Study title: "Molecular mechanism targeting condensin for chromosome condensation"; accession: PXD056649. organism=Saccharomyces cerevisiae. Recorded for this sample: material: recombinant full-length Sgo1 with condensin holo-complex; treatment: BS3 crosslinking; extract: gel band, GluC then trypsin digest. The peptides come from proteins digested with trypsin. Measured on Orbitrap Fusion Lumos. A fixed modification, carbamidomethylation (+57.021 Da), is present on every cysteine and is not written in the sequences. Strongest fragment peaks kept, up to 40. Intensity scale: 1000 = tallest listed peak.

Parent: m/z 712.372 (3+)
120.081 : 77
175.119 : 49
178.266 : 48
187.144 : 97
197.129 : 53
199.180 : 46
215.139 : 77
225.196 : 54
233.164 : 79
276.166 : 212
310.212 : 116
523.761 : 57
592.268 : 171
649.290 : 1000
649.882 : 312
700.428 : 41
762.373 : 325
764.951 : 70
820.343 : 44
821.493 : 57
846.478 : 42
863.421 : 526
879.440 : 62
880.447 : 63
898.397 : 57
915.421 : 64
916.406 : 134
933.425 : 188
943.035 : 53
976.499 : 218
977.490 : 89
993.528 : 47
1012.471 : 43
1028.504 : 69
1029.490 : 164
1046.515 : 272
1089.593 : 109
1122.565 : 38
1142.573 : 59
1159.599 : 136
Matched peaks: y1 at 175.119 | y2 at 276.166 | y5 at 592.268 | y6 at 649.290 | y7 at 762.373 | y8 at 863.421 | y9 at 976.499 | y10 at 1089.593 | b7 at 820.343 | b8 at 933.425 | b9 at 1046.515 | b10 at 1159.599 | b8-H2O at 915.421 | b8-NH3 at 916.406 | b9-H2O at 1028.504 | b9-NH3 at 1029.490 | b10-NH3 at 1142.573 | a2 at 233.164 | IT-CO internal at 187.144 | IT-H2O internal at 197.129 | IT internal at 215.139 | immonium F at 120.081
Peptide call: FLDNNESLILITLGSNDTR (0.99)
Modifications: none; Formula: C92H151N25O33; Intensity explained: 76%; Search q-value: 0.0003; Protein match: Glycerophosphocholine phosphodiesterase GDE1 (GDE1, Q02979); Observed mass: 2134.094 Da; Order taken from the database: F1-S7, S15-D17